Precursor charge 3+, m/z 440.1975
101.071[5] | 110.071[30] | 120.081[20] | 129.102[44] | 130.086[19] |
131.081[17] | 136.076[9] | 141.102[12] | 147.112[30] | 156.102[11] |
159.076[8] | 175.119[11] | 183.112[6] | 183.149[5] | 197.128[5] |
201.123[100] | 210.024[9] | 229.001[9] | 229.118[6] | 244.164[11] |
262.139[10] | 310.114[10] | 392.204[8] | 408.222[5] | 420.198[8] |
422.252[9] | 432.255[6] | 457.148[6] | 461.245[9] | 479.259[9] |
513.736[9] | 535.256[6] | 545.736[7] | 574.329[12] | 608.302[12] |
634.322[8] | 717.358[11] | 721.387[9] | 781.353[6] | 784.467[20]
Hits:
1. DIDGHM[Oxidation]VC[Carbamidomethyl]LDK: 0.99
Elemental formula: C53H87N15O20S2
Theoretical neutral mass: 1317.5693 Da
Error: +1.0 ppm
Intensity explained: 55%
Bonds covered: 6 of 10
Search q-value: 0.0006
Protein: Phospholipid hydroperoxide glutathione peroxidase GPX4 (Gpx4, O70325)
Position in protein: 48-58
Assigned peaks:
101.071[5] (unassigned) | 110.071[30] (imm(H)) | 120.081[20] (unassigned) | 129.102[44] (y1-H2O+) | 130.086[19] (y1-NH3+) |
131.081[17] (unassigned) | 136.076[9] (unassigned) | 141.102[12] (unassigned) | 147.112[30] (y1+) | 156.102[11] (unassigned) |
159.076[8] (unassigned) | 175.119[11] (unassigned) | 183.112[6] (unassigned) | 183.149[5] (unassigned) | 197.128[5] (unassigned) |
201.123[100] (a2+) | 210.024[9] (unassigned) | 229.001[9] (unassigned) | 229.118[6] (b2+) | 244.164[11] (unassigned) |
262.139[10] (y2+) | 310.114[10] (internal-DGH) | 392.204[8] (unassigned) | 408.222[5] (unassigned) | 420.198[8] (unassigned) |
422.252[9] (unassigned) | 432.255[6] (unassigned) | 457.148[6] (internal-DGHM[Oxidation]) | 461.245[9] (unassigned) | 479.259[9] (unassigned) |
513.736[9] (y9-CH4SO++) | 535.256[6] (y4+) | 545.736[7] (y9++) | 574.329[12] (unassigned) | 608.302[12] (unassigned) |
634.322[8] (y5+) | 717.358[11] (y6-CH4SO+) | 721.387[9] (unassigned) | 781.353[6] (y6+) | 784.467[20] (unassigned)

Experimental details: Organism(s): Mus musculus. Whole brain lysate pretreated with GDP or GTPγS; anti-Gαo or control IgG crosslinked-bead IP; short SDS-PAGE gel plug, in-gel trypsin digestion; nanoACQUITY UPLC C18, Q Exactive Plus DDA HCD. Experimental condition: material: whole brain lysate immunoprecipitate; treatment: anti-Gαo IP, GTPγS; dose: 100 µM nucleotide; extract: gel plug in-gel tryptic digest. Proteins were subjected to digestion with trypsin. Spectrometer: Q Exactive Plus.